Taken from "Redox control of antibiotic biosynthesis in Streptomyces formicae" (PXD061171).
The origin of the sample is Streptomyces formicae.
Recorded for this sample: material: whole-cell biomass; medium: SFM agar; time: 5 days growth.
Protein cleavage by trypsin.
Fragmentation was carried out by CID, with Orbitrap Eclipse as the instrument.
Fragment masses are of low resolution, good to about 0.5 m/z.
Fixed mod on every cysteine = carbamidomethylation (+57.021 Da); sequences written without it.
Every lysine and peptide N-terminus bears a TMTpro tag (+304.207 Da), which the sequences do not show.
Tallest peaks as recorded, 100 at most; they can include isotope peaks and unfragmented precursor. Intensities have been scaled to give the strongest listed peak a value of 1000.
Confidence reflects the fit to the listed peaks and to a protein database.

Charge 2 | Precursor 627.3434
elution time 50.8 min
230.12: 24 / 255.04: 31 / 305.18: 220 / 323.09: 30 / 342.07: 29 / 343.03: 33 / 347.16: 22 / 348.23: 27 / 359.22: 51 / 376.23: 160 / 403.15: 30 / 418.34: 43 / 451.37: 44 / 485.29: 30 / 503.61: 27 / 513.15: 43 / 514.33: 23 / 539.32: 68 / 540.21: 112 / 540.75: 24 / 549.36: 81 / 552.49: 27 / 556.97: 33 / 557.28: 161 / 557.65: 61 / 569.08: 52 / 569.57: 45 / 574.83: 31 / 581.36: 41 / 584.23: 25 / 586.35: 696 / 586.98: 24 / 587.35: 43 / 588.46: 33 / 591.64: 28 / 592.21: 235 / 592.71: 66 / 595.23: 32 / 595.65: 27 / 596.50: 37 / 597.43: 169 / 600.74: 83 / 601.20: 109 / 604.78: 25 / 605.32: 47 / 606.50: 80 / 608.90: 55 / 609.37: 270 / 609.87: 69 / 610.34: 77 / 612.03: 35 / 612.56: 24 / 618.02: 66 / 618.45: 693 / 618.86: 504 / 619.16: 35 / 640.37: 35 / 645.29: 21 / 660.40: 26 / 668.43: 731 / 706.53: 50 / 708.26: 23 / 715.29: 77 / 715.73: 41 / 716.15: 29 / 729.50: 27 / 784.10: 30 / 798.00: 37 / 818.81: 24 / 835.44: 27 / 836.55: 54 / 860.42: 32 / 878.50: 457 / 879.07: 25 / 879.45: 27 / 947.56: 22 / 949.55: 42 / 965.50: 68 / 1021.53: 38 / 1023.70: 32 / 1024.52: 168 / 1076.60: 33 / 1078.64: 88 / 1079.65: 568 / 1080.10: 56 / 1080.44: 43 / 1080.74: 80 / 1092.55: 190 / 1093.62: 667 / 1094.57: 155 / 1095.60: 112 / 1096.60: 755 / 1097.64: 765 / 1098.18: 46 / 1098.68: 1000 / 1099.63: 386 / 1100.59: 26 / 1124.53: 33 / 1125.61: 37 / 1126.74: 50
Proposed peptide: AYEPLSNR
Conf.: very high
Formula: C49[13C]7H89N13[15N]2O17
Monoisotopic mass: 1252.6736 Da
Precursor mass error: -1.1 ppm
Explained intensity: 29%
Bond coverage: 5 of 7
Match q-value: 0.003
Protein: Superoxide dismutase (KY5_2762, A0A291Q7L3)
Position in protein: 137-144
Taxon: Streptomyces formicae
Annotation: a1 = 348.23, y3-NH3 = 359.22, y3 or b1 = 376.23, b2 = 539.32, y5 = 586.35, precursor-H2O 2+ = 618.45, a3 = 640.37, b3 = 668.43, y7 = 878.50, b6-H2O = 947.56, b6 = 965.50, b7 = 1079.65